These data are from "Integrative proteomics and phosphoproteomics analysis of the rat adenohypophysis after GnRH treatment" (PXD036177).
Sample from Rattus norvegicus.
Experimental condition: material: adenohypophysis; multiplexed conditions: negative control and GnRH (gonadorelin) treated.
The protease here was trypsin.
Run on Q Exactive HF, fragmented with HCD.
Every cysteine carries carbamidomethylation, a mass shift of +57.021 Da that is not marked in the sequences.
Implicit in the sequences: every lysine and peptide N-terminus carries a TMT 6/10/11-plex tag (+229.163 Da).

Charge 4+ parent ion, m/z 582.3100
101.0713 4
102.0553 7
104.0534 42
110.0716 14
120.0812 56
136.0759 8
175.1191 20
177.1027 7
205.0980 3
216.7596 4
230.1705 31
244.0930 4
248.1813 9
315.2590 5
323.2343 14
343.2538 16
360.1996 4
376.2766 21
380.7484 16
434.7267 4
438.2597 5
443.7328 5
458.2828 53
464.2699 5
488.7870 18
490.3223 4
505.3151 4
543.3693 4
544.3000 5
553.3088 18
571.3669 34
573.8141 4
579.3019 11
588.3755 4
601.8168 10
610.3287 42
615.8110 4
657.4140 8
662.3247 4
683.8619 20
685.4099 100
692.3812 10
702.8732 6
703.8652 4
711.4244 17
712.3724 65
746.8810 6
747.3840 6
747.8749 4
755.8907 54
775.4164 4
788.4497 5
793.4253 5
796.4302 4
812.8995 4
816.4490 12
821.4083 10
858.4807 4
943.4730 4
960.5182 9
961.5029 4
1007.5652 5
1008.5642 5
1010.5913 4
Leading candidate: IDINMSGFNETDDLKR 99%
Modified residues: only the fixed ones; Calculated monoisotopic mass: 2325.2040 Da; Error: +2.9 ppm; Bond coverage: 14 of 15; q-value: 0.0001; Species: Rattus norvegicus; Measured neutral mass: 2325.211 Da; Residues whose order the peaks leave open: L14-K15
Assignments:
  175.1191 y1
  323.2343 y3++
  380.7484 y4++
  438.2597 y5++
  488.7870 y6++
  553.3088 y7++
  610.3287 y8++
  683.8619 y9++
  712.3724 y10++
  755.8907 y11++
  821.4083 y12++
  343.2538 b1
  458.2828 b2
  571.3669 b3
  685.4099 b4
  816.4490 b5
  858.4807 y5-NH3
  544.3000 y7-H2O++
  601.8168 y8-NH3++
  703.8652 y10-NH3++
  746.8810 y11-H2O++
  747.3840 y11-NH3++
  812.8995 y12-NH3++
  943.4730 b7-NH3
  315.2590 a1
  543.3693 a3
  657.4140 a4
  788.4497 a5
  177.1027 int GF-CO
  205.0980 int GF
  244.0930 int NE
  102.0553 immonium E
  104.0534 immonium M
  120.0812 immonium F
  230.1705 intact tag